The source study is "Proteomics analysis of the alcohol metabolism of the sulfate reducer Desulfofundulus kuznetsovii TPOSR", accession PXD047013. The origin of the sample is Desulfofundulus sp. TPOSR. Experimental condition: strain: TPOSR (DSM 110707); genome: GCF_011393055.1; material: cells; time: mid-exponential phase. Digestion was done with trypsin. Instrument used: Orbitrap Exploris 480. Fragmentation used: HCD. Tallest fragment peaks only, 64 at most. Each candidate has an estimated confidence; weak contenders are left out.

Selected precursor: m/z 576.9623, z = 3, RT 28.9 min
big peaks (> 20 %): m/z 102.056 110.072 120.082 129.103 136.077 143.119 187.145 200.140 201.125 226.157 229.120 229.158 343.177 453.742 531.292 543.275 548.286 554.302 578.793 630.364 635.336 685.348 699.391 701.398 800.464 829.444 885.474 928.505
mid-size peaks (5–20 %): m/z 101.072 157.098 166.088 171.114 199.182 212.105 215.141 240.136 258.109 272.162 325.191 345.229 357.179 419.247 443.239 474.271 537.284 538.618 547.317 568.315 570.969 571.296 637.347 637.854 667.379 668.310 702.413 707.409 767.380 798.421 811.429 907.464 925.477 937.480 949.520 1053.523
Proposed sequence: DSEKLAAESLHELMR
How sure: very strong, 99%
Modifications: none | Error: +8.0 ppm | Cleavages seen: 10 of 14 | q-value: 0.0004 | Source protein: Adenylylsulfate reductase subunit A (SAMN02745219_03058, A0A1M6L506) | Order taken from the database: S2-E3, A7-E8, L13-R15
Peak annotations:
- 102.056: imm(E)
- 110.072: imm(H)
- 343.177: y_5^2+
- 419.247: y_3
- 443.239: y_7^2+
- 538.618: y_14^3+
- 543.275: y_9^2+
- 548.286: y_4
- 578.793: y_10^2+
- 635.336: y_11^2+
- 668.310: y_5-NH3
- 685.348: y_5
- 699.391: y_12^2+
- 798.421: y_6
- 885.474: y_7